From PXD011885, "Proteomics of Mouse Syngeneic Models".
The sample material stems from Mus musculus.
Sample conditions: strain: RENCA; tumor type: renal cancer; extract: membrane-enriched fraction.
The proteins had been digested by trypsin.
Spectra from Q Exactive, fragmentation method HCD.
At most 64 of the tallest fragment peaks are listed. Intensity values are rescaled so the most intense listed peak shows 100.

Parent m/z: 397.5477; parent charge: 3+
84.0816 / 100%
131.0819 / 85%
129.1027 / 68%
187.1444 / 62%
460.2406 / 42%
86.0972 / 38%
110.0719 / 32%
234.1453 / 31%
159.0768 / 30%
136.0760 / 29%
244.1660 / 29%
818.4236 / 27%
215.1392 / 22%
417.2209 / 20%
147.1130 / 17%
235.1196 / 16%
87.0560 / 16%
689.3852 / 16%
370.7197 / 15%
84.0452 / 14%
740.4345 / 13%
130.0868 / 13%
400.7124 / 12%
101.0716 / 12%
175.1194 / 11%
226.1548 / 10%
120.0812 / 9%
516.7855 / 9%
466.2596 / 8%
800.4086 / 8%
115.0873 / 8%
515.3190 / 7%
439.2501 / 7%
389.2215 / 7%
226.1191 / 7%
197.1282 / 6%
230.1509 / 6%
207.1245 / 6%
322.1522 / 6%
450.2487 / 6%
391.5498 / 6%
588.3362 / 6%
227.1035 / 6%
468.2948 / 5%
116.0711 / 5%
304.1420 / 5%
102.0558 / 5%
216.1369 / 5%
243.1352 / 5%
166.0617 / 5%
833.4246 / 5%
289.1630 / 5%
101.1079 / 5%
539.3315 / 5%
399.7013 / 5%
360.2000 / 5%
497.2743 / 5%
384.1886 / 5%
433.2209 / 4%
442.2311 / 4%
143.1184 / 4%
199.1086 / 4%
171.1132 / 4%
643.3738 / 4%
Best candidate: SATLETKPESK
Estimated confidence: 99%
Modified residues: none
Formula: C50H87N13O20
Monoisotopic mass: 1189.6190 Da
Explained intensity: 54%
Backbone bonds with an ion: 8 of 10
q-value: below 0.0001
Precursor neutral mass: 1189.621 Da
Order not fixed by the main ion series: S1-A2, P8-E9
Assigned peaks: y1+ +K at 147.11; y2+ +S at 234.15; y4+ +PE at 460.24; y5+ +K at 588.34; y6+ +T at 689.39; y7+ +E at 818.42; y8++ +L at 466.26; y9++ +T at 516.79; b2+ +SA at 159.08; y1-H2O+ at 129.10; y1-NH3+ at 130.09; y2-H2O+ at 216.14; y4-H2O+ at 442.23; y7-H2O++ at 400.71; a2+ at 131.08; Imm-E-H2O at 84.05; Imm-K-NH3 at 84.08; Imm-L/I at 86.10; Imm-K at 101.11; Imm-E at 102.06